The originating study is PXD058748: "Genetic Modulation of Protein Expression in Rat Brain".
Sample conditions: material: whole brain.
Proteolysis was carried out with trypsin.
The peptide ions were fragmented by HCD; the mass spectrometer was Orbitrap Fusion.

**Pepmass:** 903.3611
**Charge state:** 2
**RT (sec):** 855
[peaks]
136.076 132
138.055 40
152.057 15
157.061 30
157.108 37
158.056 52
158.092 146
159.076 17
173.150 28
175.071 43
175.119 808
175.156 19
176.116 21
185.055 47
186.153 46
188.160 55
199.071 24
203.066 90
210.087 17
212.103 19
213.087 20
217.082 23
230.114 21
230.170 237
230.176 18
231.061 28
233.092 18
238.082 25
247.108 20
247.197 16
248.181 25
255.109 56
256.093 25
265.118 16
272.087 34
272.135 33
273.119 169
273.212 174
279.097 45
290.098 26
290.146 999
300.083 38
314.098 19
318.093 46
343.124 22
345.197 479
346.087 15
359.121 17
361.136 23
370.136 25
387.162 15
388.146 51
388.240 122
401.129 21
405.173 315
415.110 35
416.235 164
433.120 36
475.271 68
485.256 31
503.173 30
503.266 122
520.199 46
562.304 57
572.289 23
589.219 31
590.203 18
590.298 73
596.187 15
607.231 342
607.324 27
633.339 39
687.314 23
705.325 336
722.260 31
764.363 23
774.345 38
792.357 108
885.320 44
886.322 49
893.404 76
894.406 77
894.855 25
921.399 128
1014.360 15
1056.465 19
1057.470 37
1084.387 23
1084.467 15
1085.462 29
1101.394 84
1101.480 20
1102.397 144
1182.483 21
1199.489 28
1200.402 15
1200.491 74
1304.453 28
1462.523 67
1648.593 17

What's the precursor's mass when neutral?
(m/z − 1.00728) × 2 = 1804.708 Da.

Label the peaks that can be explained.
175.119 [y1 +R]; 290.146 [y2 +D]; 405.173 [y3 +D]; 520.199 [y4 +D]; 607.231 [y5 +S]; 722.260 [y6 +D]; 885.320 [y7 +Y]; 1014.360 [y8 +E]; 1101.394 [y9 +S]; 345.197 [b1 +[TMT6plex]-D]; 416.235 [b2 +A]; 503.266 [b3 +S]; 590.298 [b4 +S]; 705.325 [b5 +D]; 792.357 [b6 +S]; 921.399 [b7 +E]; 1084.467 [b8 +Y]; 1199.489 [b9 +D]; 157.108 [y1-H2O]; 158.092 [y1-NH3]; 272.135 [y2-H2O]; 273.119 [y2-NH3]; 387.162 [y3-H2O]; 388.146 [y3-NH3]; 503.173 [y4-NH3]; 589.219 [y5-H2O]; 590.203 [y5-NH3]; 485.256 [b3-H2O]; 572.289 [b4-H2O]; 687.314 [b5-H2O]; 774.345 [b6-H2O]; 388.240 [a2]; 475.271 [a3]; 562.304 [a4]; 764.363 [a6]; 893.404 [a7]; 1056.465 [a8]; 894.855 [p-NH3^2]; 157.061 [int(SS-H2O)]; 159.076 [int(AS)]; 175.071 [int(SS)]; 185.055 [int(SD-H2O)]; 199.071 [int(SE-H2O)]; 203.066 [int(SD)]; 217.082 [int(SE)]; 231.061 [int(DD)]; 272.087 [int(SSD-H2O)]; 279.097 [int(YD)]; 290.098 [int(SSD)]; 300.083 [int(DSD-H2O)]; 318.093 [int(DSD)]; 346.087 [int(DDD)]; 361.136 [int(ASSD)]; 433.120 [int(DSDD)]; 136.076 [Imm-Y]; 230.170 [whole tag]; 886.322 [y7 13C]; 894.406 [a7 13C]

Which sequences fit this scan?
[TMT6plex]-DASSDSEYDSDDDR, secure

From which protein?
Eukaryotic translation initiation factor 5B (Eif5b, B2GUV7), residues 582 to 595; the same sequence is also encoded elsewhere (other genes: 2).

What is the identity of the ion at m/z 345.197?
m/z 345.197 is due to b1, that is, the first residue (D), charge 1+.

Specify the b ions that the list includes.
b1, b2, b3, b4, b5, b6, b7, b8 and b9.